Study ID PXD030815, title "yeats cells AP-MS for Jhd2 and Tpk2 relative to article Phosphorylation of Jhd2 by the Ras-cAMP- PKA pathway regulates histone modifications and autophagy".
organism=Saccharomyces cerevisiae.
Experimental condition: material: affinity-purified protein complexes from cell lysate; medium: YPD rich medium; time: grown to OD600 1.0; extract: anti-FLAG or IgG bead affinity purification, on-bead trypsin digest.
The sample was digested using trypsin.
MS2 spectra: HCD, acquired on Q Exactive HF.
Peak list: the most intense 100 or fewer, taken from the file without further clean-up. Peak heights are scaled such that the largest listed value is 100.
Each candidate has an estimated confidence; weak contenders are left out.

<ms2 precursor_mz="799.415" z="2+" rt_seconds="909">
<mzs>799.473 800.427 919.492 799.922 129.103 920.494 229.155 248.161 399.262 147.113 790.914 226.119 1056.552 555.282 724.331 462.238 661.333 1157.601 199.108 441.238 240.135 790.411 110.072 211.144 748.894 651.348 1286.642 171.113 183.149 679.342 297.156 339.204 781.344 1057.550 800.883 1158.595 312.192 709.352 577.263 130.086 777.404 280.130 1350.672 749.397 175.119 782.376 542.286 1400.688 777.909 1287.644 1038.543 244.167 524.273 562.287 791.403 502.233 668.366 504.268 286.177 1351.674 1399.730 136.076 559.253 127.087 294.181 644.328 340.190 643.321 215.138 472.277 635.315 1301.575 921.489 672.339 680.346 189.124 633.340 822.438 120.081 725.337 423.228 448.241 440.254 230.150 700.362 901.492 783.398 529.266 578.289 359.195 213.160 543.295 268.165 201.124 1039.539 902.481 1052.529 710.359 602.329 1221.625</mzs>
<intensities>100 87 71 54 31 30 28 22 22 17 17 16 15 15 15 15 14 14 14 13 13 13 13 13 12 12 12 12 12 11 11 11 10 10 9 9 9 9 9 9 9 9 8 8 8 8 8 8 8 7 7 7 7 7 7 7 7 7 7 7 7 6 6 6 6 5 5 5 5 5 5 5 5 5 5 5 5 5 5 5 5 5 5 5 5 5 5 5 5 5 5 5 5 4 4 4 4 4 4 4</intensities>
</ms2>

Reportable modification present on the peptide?
None to report.

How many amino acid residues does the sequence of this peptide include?
Residues: 14.

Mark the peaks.
147.113 [y1 +K]; 248.161 [y2 +T]; 448.241 [y4 +AE]; 562.287 [y5 +N]; 709.352 [y6 +F]; 822.438 [y7 +L]; 919.492 [y8 +P]; 1056.552 [y9 +H]; 1157.601 [y10 +T]; 1286.642 [y11 +E]; 1399.730 [y12 +I]; 700.362 [y12 2+]; 748.894 [y13 2+ +P]; 199.108 [b2 +TP]; 312.192 [b3 +I]; 441.238 [b4 +E]; 542.286 [b5 +T]; 679.342 [b6 +H]; 1221.625 [b11]; 1350.672 [b12 +E]; 129.103 [y1-H2O]; 130.086 [y1-NH3]; 230.150 [y2-H2O]; 359.195 [y3-H2O]; 901.492 [y8-H2O]; 1038.543 [y9-H2O]; 635.315 [y11-NH3 2+]; 294.181 [b3-H2O]; 423.228 [b4-H2O]; 524.273 [b5-H2O]; 661.333 [b6-H2O]; 171.113 [a2]; 651.348 [a6]; 790.411 [precursor-H2O 2+]; 790.914 [precursor-NH3 2+]; 183.149 [internal PI-CO]; 211.144 [internal PI]; 340.190 [internal PIE]; 543.295 [internal PLFNA]; 672.339 [internal PLFNAE]; 110.072 [imm H]; 120.081 [imm F]; 680.346 [b6 iso1]; 710.359 [y6 iso1]; 749.397 [y13 2+ iso1]; 920.494 [y8 iso1]; 921.489 [y8 iso2]; 1039.539 [y9-H2O iso1]; 1057.550 [y9 iso1]; 1158.595 [y10 iso1]; 1287.644 [y11 iso1]; 1351.674 [b12 iso1]

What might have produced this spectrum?
TPIETHPLFNAETK
Probability correct: 0.99
Lower-ranked matches: none found

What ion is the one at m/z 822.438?
m/z 822.438 corresponds to y7, i.e. the last 7 residues (LFNAETK), charge 1+.

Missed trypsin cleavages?
No missed sites.